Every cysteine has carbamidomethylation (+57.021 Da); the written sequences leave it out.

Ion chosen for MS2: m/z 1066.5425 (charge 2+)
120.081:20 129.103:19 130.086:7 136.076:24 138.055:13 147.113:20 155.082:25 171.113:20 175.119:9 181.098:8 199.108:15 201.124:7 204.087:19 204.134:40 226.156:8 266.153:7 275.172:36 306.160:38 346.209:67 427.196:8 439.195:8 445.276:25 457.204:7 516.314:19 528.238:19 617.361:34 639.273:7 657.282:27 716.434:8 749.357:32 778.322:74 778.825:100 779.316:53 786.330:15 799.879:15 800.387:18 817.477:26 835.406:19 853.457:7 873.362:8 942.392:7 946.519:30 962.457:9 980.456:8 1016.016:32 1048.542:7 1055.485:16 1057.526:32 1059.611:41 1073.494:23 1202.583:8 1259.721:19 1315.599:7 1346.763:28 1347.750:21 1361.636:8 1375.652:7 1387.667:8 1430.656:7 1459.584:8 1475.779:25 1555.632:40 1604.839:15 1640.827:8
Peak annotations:
| m/z | ion |
|---|---|
| 147.11 | y1+ +K |
| 204.13 | y2+ +G |
| 275.17 | y3+ +A |
| 346.21 | y4+ +A |
| 445.28 | y5+ +V |
| 516.31 | y6+ +A |
| 617.36 | y7+ +T |
| 716.43 | y8+ +V |
| 817.48 | y9+ +T |
| 946.52 | y10+ +E |
| 1059.61 | y11+ +L |
| 1259.72 | y13+ +SI |
| 1346.76 | y14+ +S |
| 1475.78 | y15+ +E |
| 1604.84 | y16+ +E |
| 1016.02 | y21++ |
| 199.11 | b2+ +TP |
| 457.20 | b5+ +GSN |
| 528.24 | b6+ +A |
| 657.28 | b7+ +E |
| 786.33 | b8+ +E |
| 873.36 | b9+ +S |
| 1315.60 | b13+ |
| 129.10 | y1-H2O+ |
| 130.09 | y1-NH3+ |
| 181.10 | b2-H2O+ |
| 439.20 | b5-H2O+ |
| 639.27 | b7-H2O+ |
| 942.39 | b10-H2O+ |
| 171.11 | a2+ |
| 1057.53 | precursor-H2O++ |
| 155.08 | int. PG |
| 201.12 | int. SI |
| 427.20 | int. PGSNA |
Sequence: TPGSNAEESSILETVTAVAAGK - high, 99%
Modified residues: none; Calculated monoisotopic mass: 2131.0645 Da; Mass error: +2.8 ppm; Intensity explained: 53%; Backbone bonds with an ion: 18 of 21; Organism: Homo sapiens; Measured neutral mass: 2131.070 Da

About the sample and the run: organism=Homo sapiens. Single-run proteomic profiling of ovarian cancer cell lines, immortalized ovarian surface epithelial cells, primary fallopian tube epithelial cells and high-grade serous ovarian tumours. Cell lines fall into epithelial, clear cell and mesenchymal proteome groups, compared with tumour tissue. The sample: material: cell line; strain: SKOV3IP1. The proteins underwent trypsin digestion. Note that fragmentation was by HCD.